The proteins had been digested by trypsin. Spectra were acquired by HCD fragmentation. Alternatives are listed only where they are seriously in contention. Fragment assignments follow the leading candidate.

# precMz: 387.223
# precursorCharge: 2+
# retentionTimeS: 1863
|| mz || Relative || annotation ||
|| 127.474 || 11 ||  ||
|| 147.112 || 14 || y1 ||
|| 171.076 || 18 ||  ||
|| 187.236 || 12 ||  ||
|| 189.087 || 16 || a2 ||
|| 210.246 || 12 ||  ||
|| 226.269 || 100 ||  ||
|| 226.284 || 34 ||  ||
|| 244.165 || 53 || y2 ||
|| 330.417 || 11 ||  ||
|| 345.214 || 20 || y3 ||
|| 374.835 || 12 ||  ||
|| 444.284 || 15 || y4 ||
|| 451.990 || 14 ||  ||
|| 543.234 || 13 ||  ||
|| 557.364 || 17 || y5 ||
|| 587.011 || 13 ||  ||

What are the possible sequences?
TDLVTPK (99%)